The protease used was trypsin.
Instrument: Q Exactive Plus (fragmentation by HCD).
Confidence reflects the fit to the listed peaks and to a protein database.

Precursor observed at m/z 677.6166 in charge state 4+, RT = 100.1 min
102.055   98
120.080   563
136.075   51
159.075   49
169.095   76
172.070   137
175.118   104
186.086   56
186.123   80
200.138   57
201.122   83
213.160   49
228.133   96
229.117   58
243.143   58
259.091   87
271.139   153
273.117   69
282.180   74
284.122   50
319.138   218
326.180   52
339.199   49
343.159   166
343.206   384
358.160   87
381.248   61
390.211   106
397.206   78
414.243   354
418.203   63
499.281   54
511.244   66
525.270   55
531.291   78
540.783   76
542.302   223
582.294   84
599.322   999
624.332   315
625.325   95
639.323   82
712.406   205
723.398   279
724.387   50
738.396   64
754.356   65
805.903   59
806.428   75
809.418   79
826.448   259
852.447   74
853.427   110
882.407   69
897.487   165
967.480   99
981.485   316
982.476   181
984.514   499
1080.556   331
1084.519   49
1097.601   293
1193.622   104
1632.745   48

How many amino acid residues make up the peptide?
27 residues long.

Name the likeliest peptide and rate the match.
AGVDPALVEEVIFGNVLSANLGQAPAR [99%]

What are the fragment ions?
175.12	y1
343.21	y3
414.24	y4
542.30	y5
599.32	y6
712.41	y7
826.45	y8
897.49	y9
984.51	y10
1097.60	y11
228.13	b3
343.16	b4
511.24	b6
624.33	b7
723.40	b8
852.45	b9
981.49	b10
1080.56	b11
1193.62	b12
326.18	y3-NH3
525.27	y5-NH3
582.29	y6-NH3
809.42	y8-NH3
967.48	y10-NH3
200.14	a3
159.08	SA internal
169.10	PA internal
172.07	GN internal
186.09	AN internal
201.12	LS internal
213.16	LV internal
229.12	VE internal
259.09	EE internal
271.14	GNV internal
273.12	SAN internal
282.18	PAL internal
284.12	DPA internal
319.14	FGN internal
358.16	VEE internal
381.25	PALV internal
397.21	DPAL internal
418.20	FGNV internal
102.06	imm. E
120.08	imm. F